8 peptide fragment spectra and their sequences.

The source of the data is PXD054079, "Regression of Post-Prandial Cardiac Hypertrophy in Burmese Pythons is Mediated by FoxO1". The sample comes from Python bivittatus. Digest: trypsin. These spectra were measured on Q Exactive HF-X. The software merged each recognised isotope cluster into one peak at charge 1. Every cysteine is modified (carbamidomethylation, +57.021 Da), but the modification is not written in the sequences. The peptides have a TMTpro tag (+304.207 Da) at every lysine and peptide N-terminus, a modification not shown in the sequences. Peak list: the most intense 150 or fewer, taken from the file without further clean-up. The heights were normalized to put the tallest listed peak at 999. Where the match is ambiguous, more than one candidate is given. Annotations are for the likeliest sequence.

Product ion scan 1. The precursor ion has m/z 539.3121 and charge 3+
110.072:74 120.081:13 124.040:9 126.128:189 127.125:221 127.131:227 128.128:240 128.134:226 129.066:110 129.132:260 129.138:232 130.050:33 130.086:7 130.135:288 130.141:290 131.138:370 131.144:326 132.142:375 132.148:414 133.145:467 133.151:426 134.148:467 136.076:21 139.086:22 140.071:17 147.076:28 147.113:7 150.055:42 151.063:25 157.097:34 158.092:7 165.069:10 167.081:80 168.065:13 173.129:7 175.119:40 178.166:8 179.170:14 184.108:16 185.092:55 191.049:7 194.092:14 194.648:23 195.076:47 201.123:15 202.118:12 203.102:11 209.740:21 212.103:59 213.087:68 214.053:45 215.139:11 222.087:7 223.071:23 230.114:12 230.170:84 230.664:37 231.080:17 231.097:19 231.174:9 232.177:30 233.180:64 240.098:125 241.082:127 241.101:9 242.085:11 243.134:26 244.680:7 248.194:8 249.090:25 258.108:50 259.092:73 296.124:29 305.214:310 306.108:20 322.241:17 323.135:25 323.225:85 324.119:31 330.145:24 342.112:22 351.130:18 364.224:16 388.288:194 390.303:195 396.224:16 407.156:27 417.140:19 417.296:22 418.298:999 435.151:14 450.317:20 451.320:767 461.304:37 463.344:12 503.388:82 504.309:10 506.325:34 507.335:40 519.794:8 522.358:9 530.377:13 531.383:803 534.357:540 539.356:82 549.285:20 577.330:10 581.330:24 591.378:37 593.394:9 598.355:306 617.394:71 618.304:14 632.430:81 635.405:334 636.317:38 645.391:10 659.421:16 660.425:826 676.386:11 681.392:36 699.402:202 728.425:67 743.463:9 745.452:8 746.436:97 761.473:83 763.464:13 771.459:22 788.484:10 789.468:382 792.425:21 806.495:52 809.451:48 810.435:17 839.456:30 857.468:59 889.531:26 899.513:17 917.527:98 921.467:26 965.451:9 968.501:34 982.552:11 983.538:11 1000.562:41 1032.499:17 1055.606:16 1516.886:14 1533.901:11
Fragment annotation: 418.298 (b1), 660.425 (b3), 531.383 (b2), 451.320 (y1), 534.357 (y2-CH4SO), 133.145 (reporter), 134.148 (reporter), 133.151 (reporter), 132.148 (reporter), 789.468 (b4), 132.142 (reporter), 131.138 (reporter), 635.405 (y3-CH4SO), 131.144 (reporter), 305.214 (cleaved tag), 598.355 (y2), 130.141 (reporter), 130.135 (reporter), 129.132 (reporter), 128.128 (reporter), 129.138 (reporter), 127.131 (reporter), 128.134 (reporter), 127.125 (reporter), 699.402 (y3), 390.303 (a1), 126.128 (reporter), 241.082 (internal EE-H2O), 240.098 (internal EQ-H2O), 917.527 (b5), 761.473 (a4), 503.388 (a2), 632.430 (a3), 259.092 (internal EE), 212.103 (internal QT-H2O), 258.108 (internal EQ), 809.451 (y4-H2O), 1000.562 (b6-H2O), 681.392 (y3-H2O), 243.134 (internal IE), 889.531 (a5), 249.090 (internal TM(ox)), 581.330 (y2-NH3), 771.459 (b4-H2O), 231.097 (internal EE-CO), 899.513 (b5-H2O), 231.080 (internal TM(ox)-H2O), 810.435 (y4-NH3), 763.464 (y4-CH4SO), 230.114 (internal QT), 202.118 (internal QT-CO), 242.085 (internal EE-H2O isotope), 215.139 (internal IE-CO), 241.101 (internal EQ-H2O isotope)
ID: LIEEQTM(ox)K (confident)
Share of listed intensity explained: 81%
Precursor neutral mass: 1614.914 Da

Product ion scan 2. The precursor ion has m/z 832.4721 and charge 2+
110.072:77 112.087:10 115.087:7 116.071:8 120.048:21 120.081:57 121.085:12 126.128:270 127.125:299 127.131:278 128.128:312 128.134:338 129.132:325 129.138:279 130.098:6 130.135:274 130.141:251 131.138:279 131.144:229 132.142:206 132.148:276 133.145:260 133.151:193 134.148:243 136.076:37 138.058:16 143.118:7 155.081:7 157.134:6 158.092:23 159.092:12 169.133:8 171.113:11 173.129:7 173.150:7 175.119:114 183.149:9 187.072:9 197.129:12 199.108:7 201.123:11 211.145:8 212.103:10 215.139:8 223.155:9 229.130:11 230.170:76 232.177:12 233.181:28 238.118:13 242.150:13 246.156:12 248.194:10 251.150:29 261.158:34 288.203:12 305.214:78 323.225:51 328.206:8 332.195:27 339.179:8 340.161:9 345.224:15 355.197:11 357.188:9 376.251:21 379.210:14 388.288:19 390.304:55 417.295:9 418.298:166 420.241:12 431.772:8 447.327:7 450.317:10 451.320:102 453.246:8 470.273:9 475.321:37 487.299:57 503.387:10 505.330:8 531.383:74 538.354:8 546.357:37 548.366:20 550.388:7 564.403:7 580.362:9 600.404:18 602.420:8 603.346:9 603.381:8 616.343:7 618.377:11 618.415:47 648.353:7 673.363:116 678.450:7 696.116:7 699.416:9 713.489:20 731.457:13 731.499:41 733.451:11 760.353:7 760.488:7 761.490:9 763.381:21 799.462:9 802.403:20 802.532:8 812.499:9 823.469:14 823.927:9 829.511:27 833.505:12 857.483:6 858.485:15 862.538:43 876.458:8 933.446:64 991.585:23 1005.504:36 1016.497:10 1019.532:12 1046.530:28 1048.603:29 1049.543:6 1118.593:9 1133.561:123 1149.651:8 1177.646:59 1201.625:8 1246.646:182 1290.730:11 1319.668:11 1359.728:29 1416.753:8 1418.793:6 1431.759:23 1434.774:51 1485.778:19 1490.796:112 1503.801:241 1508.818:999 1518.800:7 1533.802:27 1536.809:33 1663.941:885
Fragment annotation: 1663.941 (precursor), 128.134 (reporter), 129.132 (reporter), 128.128 (reporter), 127.125 (reporter), 129.138 (reporter), 131.138 (reporter), 127.131 (reporter), 132.148 (reporter), 130.135 (reporter), 126.128 (reporter), 133.145 (reporter), 130.141 (reporter), 134.148 (reporter), 131.144 (reporter), 132.142 (reporter), 133.151 (reporter), 1246.646 (y11), 418.298 (b1), 1133.561 (y10), 673.363 (y6), 175.119 (y1), 305.214 (cleaved tag), 531.383 (b2), 933.446 (y8), 1177.646 (b8), 487.299 (y4), 390.304 (a1), 618.415 (b3), 862.538 (b5), 731.499 (b4), 1048.603 (b7), 1046.530 (y9), 158.092 (y1-NH3), 991.585 (b6), 802.403 (y7), 713.489 (b4-H2O), 600.404 (b3-H2O), 823.469 (precursor-H2O++), 246.156 (y2), 1290.730 (b9), 229.130 (y2-NH3), 112.087 (Imm-R-NH3), 503.387 (a2), 357.188 (y3-NH3), 470.273 (y4-NH3), 1149.651 (a8), 616.343 (y5), 1418.793 (b10)
ID: LLSIMEGELQAR (confident)
Share of listed intensity explained: 69%
Precursor neutral mass: 1662.930 Da

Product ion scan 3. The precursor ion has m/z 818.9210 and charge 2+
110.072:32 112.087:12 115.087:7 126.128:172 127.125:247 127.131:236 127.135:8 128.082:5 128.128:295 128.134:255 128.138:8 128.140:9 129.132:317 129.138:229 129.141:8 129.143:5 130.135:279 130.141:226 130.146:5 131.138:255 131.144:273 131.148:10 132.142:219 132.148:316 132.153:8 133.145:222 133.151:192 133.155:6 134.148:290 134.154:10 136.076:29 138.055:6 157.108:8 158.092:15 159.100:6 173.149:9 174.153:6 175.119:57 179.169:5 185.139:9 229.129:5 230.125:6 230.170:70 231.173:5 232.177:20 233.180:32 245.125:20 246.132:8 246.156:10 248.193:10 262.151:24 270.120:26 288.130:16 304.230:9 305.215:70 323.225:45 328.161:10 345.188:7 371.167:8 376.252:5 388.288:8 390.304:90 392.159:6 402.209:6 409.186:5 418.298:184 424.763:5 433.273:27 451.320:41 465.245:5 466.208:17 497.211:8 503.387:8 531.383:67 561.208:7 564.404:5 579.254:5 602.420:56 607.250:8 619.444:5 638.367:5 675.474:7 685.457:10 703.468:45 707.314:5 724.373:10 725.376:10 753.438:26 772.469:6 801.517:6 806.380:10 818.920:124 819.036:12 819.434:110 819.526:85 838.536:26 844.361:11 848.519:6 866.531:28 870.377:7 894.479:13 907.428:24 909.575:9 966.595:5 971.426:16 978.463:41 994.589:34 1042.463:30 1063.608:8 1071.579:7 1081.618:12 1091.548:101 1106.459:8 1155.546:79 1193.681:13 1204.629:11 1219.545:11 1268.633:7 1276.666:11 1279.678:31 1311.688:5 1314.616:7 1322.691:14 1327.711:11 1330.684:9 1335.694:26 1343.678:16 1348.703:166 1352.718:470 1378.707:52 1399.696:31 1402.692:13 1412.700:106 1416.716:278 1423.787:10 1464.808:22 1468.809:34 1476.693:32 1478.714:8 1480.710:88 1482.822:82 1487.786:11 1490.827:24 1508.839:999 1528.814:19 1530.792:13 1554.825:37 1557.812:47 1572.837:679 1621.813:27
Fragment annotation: 129.132 (reporter), 132.148 (reporter), 128.128 (reporter), 134.148 (reporter), 130.135 (reporter), 131.144 (reporter), 128.134 (reporter), 131.138 (reporter), 127.125 (reporter), 127.131 (reporter), 129.138 (reporter), 130.141 (reporter), 133.145 (reporter), 132.142 (reporter), 133.151 (reporter), 418.298 (b1), 126.128 (reporter), 818.920 (precursor++), 390.304 (a1), 1155.546 (y10-CH4SO), 305.215 (cleaved tag), 531.383 (b2), 175.119 (y1), 602.420 (b3), 703.468 (b4), 994.589 (b6), 1042.463 (y9-CH4SO), 136.076 (Imm-Y), 866.531 (b5), 838.536 (a5), 262.151 (y2), 245.125 (y2-NH3), 971.426 (y8-CH4SO), 158.092 (y1-NH3), 1081.618 (b7), 112.087 (Imm-R-NH3), 1219.545 (y10), 134.154 (reporter), 131.148 (reporter), 685.457 (b4-H2O), 128.140 (reporter), 1063.608 (b7-H2O), 132.153 (reporter), 127.135 (reporter), 128.138 (reporter), 503.387 (a2), 157.108 (y1-H2O), 129.141 (reporter), 1106.459 (y9), 675.474 (a4), 870.377 (y7-CH4SO), 345.188 (y3-CH4SO), 392.159 (y3-NH3), 848.519 (b5-H2O), 133.155 (reporter), 1311.688 (b9-CH4SO), 966.595 (a6), 707.314 (y6-CH4SO), 579.254 (y5-CH4SO), 130.146 (reporter), 409.186 (y3), 129.143 (reporter)
ID: ILATYQSM(ox)M(ox)SR (fairly confident)
Share of listed intensity explained: 54%
Precursor neutral mass: 1635.827 Da

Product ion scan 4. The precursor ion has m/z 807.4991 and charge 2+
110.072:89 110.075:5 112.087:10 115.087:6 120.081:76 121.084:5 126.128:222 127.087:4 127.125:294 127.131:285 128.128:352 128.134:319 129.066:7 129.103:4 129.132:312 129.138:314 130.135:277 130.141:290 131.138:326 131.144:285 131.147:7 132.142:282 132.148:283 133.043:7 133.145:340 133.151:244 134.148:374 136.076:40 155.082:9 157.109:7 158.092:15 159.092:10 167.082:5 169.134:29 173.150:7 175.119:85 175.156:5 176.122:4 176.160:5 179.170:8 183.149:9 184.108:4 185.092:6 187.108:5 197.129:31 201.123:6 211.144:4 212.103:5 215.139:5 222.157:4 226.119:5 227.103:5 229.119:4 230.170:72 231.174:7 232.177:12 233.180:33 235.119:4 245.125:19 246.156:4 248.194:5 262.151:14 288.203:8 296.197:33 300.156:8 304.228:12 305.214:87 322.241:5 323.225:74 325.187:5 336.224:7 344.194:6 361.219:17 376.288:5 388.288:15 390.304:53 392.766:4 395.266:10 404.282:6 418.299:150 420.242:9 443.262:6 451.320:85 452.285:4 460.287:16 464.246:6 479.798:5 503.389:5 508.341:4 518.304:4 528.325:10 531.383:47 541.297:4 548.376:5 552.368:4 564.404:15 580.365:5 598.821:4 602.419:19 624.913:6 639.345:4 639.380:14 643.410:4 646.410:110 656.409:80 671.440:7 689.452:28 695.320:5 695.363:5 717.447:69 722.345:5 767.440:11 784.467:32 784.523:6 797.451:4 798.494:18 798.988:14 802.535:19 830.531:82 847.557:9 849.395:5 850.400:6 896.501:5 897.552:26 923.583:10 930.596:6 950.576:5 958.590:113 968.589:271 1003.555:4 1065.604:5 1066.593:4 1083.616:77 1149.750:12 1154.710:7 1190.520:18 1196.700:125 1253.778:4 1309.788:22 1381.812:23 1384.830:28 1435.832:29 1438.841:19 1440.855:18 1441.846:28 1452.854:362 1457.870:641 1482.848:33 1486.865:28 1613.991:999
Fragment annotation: 1613.991 (precursor), 134.148 (reporter), 128.128 (reporter), 133.145 (reporter), 131.138 (reporter), 128.134 (reporter), 129.138 (reporter), 129.132 (reporter), 127.125 (reporter), 130.141 (reporter), 127.131 (reporter), 131.144 (reporter), 132.148 (reporter), 132.142 (reporter), 130.135 (reporter), 968.589 (y9), 133.151 (reporter), 126.128 (reporter), 418.299 (b1), 1196.700 (y11), 958.590 (b6), 646.410 (b3), 305.214 (cleaved tag), 175.119 (y1), 830.531 (b5), 656.409 (y6), 1083.616 (y10), 717.447 (b4), 390.304 (a1), 531.383 (b2), 296.197 (internal PVV), 784.467 (y7), 689.452 (a4), 897.552 (y8), 802.535 (a5), 245.125 (y2-NH3), 798.494 (precursor-H2O++), 361.219 (y3), 460.287 (y4), 158.092 (y1-NH3), 262.151 (y2), 639.380 (y6-NH3), 767.440 (y7-NH3), 112.087 (Imm-R-NH3), 395.266 (internal PVVV), 300.156 (internal LDA), 1154.710 (b8), 157.109 (y1-H2O), 131.147 (reporter), 344.194 (y3-NH3), 443.262 (y4-NH3), 930.596 (a6), 950.576 (y9-H2O), 325.187 (internal QPV), 503.389 (a2), 1065.604 (y10-H2O), 1066.593 (y10-NH3), 176.122 (y1 isotope), 1253.778 (b9)
ID: LLDALQPVVVSR (confident)
Share of listed intensity explained: 77%
Precursor neutral mass: 1612.984 Da

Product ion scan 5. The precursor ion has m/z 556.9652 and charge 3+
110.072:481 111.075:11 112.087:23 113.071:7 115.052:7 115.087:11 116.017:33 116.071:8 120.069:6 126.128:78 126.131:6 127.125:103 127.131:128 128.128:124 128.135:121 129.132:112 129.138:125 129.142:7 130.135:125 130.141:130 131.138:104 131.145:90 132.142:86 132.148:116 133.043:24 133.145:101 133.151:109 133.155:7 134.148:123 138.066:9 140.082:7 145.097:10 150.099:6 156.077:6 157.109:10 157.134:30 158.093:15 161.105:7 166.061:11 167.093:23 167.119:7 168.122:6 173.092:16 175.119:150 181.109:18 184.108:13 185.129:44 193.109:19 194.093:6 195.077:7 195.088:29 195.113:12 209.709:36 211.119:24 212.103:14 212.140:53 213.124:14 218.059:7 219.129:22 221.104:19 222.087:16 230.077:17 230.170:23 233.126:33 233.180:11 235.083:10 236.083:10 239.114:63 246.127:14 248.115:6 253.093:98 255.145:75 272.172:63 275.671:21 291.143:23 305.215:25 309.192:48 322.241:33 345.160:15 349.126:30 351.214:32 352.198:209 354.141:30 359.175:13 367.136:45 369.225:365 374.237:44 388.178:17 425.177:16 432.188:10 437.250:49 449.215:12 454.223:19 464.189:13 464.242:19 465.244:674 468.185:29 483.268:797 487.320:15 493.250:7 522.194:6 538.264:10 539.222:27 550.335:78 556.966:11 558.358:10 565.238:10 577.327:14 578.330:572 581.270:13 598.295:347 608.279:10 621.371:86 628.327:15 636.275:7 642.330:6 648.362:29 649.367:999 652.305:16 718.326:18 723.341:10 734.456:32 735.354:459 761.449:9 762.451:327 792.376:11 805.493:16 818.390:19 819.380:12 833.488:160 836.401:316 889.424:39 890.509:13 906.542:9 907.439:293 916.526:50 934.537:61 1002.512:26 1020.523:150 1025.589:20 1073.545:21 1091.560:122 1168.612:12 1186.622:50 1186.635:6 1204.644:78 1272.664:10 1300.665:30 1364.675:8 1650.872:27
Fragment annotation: 649.367 (b3), 483.268 (y4), 465.244 (b1), 578.330 (b2), 110.072 (Imm-H), 735.354 (y6), 369.225 (y3), 598.295 (y5), 762.451 (b4), 836.401 (y7), 907.439 (y8), 352.198 (y3-NH3), 833.488 (b5), 175.119 (y1), 1020.523 (y9), 130.141 (reporter), 127.131 (reporter), 129.138 (reporter), 130.135 (reporter), 128.128 (reporter), 134.148 (reporter), 1091.560 (y10), 128.135 (reporter), 132.148 (reporter), 129.132 (reporter), 133.151 (reporter), 131.138 (reporter), 127.125 (reporter), 133.145 (reporter), 253.093 (internal HD), 131.145 (reporter), 621.371 (a3), 132.142 (reporter), 550.335 (a2), 126.128 (reporter), 1204.644 (y11), 255.145 (y2-NH3), 272.172 (y2), 239.114 (internal TH), 934.537 (b6), 916.526 (b6-H2O), 1186.622 (b8), 437.250 (a1), 367.136 (internal HDN), 185.129 (internal LA), 889.424 (y8-H2O), 734.456 (a4), 351.214 (y3-H2O), 1300.665 (b9), 354.141 (internal THD), 157.134 (internal LA-CO), 468.185 (internal THDN), 1002.512 (y9-H2O), 305.215 (cleaved tag), 211.119 (internal TH-CO), 133.043 (Imm-C(cam)), 112.087 (Imm-R-NH3), 1073.545 (y10-H2O), 454.223 (y8++), 221.104 (internal TH-H2O), 818.390 (y7-H2O), 718.326 (y6-NH3), 230.077 (internal DN), 805.493 (a5), 425.177 (internal ATHD), 173.092 (internal AT), 158.093 (y1-NH3), 212.103 (internal NP), 184.108 (internal NP-CO), 581.270 (y5-NH3), 359.175 (y6-H2O++), 464.189 (internal HDNP), 1168.612 (b8-H2O), 195.113 (internal PP), 819.380 (y7-NH3), 111.075 (Imm-H isotope), 556.966 (precursor+++), 157.109 (y1-H2O), 145.097 (internal AT-CO), 1272.664 (a9), 906.542 (a6), 129.142 (reporter), 133.155 (reporter), 167.119 (internal PP-CO), 126.131 (reporter), 1186.635 (y11-H2O)
ID: CLALATHDNPPR (confident)
Share of listed intensity explained: 90%
Precursor neutral mass: 1667.874 Da

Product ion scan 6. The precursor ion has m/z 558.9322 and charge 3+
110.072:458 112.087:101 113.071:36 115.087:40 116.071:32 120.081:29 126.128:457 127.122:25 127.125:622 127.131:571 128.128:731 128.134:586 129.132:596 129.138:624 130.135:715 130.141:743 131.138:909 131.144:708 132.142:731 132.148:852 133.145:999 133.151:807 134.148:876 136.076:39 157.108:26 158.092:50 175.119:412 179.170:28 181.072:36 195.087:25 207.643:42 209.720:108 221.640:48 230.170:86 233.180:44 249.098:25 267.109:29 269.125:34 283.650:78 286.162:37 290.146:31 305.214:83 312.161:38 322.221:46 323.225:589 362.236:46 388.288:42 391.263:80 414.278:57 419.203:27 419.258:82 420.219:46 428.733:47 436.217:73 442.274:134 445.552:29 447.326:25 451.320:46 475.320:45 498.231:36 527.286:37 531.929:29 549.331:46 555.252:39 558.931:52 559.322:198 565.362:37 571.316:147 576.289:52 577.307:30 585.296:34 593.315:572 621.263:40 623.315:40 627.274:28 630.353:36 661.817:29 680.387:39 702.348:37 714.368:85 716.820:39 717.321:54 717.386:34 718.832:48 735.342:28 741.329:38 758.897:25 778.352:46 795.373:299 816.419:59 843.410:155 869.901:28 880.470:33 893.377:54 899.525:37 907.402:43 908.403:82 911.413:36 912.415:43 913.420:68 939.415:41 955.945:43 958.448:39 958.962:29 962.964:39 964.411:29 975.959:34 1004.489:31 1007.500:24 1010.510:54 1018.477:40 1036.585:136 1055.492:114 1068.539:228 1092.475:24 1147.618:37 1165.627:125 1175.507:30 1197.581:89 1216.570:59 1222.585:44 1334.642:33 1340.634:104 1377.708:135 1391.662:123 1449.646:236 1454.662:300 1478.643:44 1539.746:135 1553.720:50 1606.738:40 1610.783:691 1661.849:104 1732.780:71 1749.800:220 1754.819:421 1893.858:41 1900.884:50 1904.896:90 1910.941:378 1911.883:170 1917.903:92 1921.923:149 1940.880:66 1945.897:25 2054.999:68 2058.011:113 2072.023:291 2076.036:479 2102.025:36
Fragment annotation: 133.145 (reporter), 131.138 (reporter), 134.148 (reporter), 132.148 (reporter), 133.151 (reporter), 130.141 (reporter), 128.128 (reporter), 132.142 (reporter), 130.135 (reporter), 131.144 (reporter), 129.138 (reporter), 127.125 (reporter), 129.132 (reporter), 128.134 (reporter), 593.315 (y4), 127.131 (reporter), 126.128 (reporter), 175.119 (y1), 795.373 (y6), 112.087 (Imm-R-NH3), 305.214 (cleaved tag), 419.258 (b1), 391.263 (a1), 816.419 (b6-CH4SO), 893.377 (y7-NH3), 576.289 (y4-NH3), 558.931 (precursor+++), 158.092 (y1-NH3), 778.352 (y6-NH3), 623.315 (b3), 1018.477 (b8-CH4SO), 555.252 (y10++), 630.353 (b4-CH4SO), 290.146 (y2), 120.081 (Imm-F), 964.411 (y8-NH3), 157.108 (y1-H2O), 127.122 (reporter), 1092.475 (y10-NH3)
ID: NM(ox)GAADSDFRDR (confident)
Share of listed intensity explained: 58%
Precursor neutral mass: 1673.775 Da

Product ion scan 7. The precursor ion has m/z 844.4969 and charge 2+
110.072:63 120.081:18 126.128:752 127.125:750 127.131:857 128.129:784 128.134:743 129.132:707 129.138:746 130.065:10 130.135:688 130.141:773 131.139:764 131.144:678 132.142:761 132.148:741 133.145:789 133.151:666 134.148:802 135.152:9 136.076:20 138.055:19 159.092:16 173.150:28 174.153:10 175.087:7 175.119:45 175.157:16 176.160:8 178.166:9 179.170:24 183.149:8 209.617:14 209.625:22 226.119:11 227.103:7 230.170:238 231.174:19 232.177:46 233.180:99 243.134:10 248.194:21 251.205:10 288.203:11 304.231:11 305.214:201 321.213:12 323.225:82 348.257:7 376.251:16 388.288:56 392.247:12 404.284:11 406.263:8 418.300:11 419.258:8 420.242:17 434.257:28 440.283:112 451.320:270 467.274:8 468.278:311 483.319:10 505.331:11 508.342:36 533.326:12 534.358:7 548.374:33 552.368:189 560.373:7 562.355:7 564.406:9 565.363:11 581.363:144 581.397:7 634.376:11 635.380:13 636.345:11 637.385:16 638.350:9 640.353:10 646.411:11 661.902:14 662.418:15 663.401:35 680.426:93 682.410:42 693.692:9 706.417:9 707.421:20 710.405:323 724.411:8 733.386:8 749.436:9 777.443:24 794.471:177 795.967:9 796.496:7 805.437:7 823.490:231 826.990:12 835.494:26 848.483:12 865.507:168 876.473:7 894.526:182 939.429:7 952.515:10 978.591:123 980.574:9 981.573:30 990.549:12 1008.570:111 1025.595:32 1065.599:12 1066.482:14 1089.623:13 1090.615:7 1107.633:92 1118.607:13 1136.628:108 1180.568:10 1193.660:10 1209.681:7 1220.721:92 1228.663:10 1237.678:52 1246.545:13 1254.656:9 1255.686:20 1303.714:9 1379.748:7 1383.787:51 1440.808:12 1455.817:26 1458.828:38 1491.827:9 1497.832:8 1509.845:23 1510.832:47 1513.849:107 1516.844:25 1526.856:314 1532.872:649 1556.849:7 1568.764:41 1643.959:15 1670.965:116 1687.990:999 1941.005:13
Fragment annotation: 1687.990 (precursor), 127.131 (reporter), 134.148 (reporter), 133.145 (reporter), 128.129 (reporter), 130.141 (reporter), 131.139 (reporter), 132.142 (reporter), 126.128 (reporter), 127.125 (reporter), 129.138 (reporter), 128.134 (reporter), 132.148 (reporter), 129.132 (reporter), 130.135 (reporter), 131.144 (reporter), 133.151 (reporter), 710.405 (b3), 468.278 (b1), 451.320 (y1), 823.490 (b4), 305.214 (cleaved tag), 552.368 (y2), 894.526 (b5), 794.471 (y4), 865.507 (y5), 581.363 (b2), 978.591 (y6), 440.283 (a1), 1008.570 (b6), 1136.628 (b7), 680.426 (y3), 1107.633 (y7), 1220.721 (y8), 1237.678 (b8), 682.410 (a3), 663.401 (y3-NH3), 835.494 (precursor-H2O++), 777.443 (y4-NH3), 136.076 (Imm-Y), 662.418 (y3-H2O), 1089.623 (y7-H2O), 1118.607 (b7-H2O), 848.483 (y5-NH3), 243.134 (internal LE), 980.574 (a6), 135.152 (reporter), 534.358 (y2-H2O), 1209.681 (a8)
ID: YLELANQTK (confident)
Share of listed intensity explained: 84%
Precursor neutral mass: 1686.979 Da

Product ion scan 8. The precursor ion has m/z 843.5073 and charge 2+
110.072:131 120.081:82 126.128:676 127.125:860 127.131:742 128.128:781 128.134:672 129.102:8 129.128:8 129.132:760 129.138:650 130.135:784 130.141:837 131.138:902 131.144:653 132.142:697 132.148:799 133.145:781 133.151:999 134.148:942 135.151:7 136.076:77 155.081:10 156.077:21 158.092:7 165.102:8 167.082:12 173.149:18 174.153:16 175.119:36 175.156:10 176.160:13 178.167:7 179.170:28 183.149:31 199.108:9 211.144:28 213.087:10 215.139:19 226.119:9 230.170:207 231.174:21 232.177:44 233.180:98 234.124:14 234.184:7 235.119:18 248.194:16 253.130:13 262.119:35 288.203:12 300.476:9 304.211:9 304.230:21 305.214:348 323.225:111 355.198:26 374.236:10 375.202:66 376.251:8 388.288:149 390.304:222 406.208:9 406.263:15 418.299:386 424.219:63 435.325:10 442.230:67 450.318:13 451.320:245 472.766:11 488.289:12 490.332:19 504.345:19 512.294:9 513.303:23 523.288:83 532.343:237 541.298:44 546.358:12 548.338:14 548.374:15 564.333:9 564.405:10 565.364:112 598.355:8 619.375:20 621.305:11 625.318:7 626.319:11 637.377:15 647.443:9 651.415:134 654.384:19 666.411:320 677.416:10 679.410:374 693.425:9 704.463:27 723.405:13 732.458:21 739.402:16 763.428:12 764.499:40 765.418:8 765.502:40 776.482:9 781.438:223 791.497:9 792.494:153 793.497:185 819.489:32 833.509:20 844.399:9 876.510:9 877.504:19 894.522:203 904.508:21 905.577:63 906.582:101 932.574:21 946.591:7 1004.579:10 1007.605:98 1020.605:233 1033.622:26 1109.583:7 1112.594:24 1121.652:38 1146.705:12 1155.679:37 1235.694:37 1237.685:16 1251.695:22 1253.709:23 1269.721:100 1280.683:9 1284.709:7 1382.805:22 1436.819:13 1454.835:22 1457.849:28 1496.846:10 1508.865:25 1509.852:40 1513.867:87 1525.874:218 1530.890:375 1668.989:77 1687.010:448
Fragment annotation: 133.151 (reporter), 134.148 (reporter), 131.138 (reporter), 127.125 (reporter), 130.141 (reporter), 132.148 (reporter), 130.135 (reporter), 128.128 (reporter), 133.145 (reporter), 129.132 (reporter), 127.131 (reporter), 132.142 (reporter), 126.128 (reporter), 128.134 (reporter), 131.144 (reporter), 129.138 (reporter), 418.299 (b1), 679.410 (b3), 305.214 (cleaved tag), 666.411 (y3), 451.320 (y1), 532.343 (b2), 1020.605 (b6), 781.438 (y4), 390.304 (a1), 894.522 (y5), 792.494 (b4), 651.415 (a3), 565.364 (y2), 1007.605 (y6), 120.081 (Imm-F), 375.202 (internal NFI), 905.577 (b5), 764.499 (a4), 1121.652 (b7), 1235.694 (b8), 262.119 (internal NF), 1251.695 (y8-NH3), 504.345 (a2), 548.338 (y2-NH3), 234.124 (internal NF-CO), 488.289 (internal NFII), 763.428 (y4-H2O), 876.510 (y5-H2O), 129.128 (reporter), 135.151 (reporter)
ID: INFIIDTNK (confident)
Share of listed intensity explained: 80%
Precursor neutral mass: 1685.000 Da